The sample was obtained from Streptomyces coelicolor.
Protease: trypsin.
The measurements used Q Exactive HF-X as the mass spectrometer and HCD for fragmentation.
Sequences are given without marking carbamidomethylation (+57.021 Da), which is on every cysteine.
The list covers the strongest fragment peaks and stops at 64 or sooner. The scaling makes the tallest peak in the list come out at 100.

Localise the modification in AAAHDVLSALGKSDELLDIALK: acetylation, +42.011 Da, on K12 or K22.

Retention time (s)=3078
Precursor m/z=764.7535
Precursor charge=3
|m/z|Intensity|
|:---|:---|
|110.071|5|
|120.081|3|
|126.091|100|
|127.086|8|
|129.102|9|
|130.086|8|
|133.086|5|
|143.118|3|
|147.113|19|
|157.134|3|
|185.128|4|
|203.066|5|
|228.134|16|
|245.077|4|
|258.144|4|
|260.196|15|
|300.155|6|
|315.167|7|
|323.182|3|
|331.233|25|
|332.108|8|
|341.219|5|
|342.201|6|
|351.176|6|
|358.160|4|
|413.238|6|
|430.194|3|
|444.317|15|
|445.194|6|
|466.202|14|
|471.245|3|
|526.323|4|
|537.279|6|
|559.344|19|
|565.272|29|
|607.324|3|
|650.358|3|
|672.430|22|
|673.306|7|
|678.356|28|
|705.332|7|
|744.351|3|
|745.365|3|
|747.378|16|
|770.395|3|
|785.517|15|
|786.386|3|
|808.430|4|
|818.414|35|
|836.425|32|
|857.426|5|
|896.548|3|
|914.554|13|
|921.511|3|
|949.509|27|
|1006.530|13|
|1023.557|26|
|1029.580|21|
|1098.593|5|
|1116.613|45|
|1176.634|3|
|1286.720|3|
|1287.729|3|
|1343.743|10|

Site assignment: K12 (AAAHDVLSALGK[+42.0106]SDELLDIALK). For y3 at 331.233, y6 at 672.430 and y9 at 1029.580, K12 gives a match and placement on K22 gives none.

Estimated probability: 0.99
Peak identities:
y1	147.113
y2	260.196
y3	331.233
y4	444.317
y5	559.344
y6	672.430
y7	785.517
y8	914.554
y9	1029.580
y10	1116.613
y11	1286.720
y12	1343.743
b4	351.176
b5	466.202
b6	565.272
b7	678.356
b9	836.425
b10	949.509
b11	1006.530
b12	1176.634
y1-H2O	129.102
y1-NH3	130.086
y8-H2O	896.548
y10-H2O	1098.593
b8-H2O	747.378
b9-H2O	818.414
b15-H2O++	745.365
a4	323.182
a6	537.279
a7	650.358
a9	808.430
a10	921.511
internal AL-CO	157.134
internal AL	185.128
internal SD	203.066
internal GK[+42.0106]	228.134
internal DE	245.077
internal K[+42.0106]S	258.144
internal DIA	300.155
internal GK[+42.0106]S	315.167
internal SDE	332.108
internal LGK[+42.0106]	341.219
internal LLD	342.201
internal DEL	358.160
internal LDIA	413.238
internal GK[+42.0106]SD	430.194
internal SDEL	445.194
internal DELL	471.245
imm(H)	110.071
imm(K(ac)-NH3)	126.091
imm(K(ac))	143.118
y11 13C	1287.729